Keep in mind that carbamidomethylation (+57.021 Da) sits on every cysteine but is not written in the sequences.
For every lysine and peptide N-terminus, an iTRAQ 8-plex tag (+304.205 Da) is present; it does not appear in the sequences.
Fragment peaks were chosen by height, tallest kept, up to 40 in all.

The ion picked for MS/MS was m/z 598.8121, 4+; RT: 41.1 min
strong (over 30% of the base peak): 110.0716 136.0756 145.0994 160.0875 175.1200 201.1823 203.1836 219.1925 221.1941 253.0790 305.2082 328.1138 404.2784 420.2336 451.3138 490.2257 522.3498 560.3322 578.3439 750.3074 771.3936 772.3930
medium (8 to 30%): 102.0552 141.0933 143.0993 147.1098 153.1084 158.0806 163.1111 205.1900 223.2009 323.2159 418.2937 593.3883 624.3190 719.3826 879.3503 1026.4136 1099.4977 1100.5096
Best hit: VSSIQDKFEMEGEER
Assignment confidence: 99%
Precursor mass error: -0.4 ppm | Explained intensity: 22% | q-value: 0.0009 | Precursor neutral mass: 2391.219 Da | Order not fixed by the main ion series: I4-K7, M10-E11, G12-E14
Fragment annotation:
175.1200  y(1)
490.2257  y(4)
750.3074  y(6)
879.3503  y(7)
1026.4136  y(8)
404.2784  b(1)
578.3439  b(3)
560.3322  b(3)-H2O
102.0552  E immonium

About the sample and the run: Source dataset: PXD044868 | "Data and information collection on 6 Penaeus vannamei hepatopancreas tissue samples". The analysed material came from Penaeus vannamei. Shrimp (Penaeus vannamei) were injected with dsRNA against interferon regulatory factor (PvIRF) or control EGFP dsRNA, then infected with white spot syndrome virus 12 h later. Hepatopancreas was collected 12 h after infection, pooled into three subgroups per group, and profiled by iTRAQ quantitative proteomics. Sample details: material: hepatopancreas; treatment: white spot syndrome virus infection; time: 12 h post infection. Protein digestion was performed with trypsin. Note that the instrument was Q Exactive HF.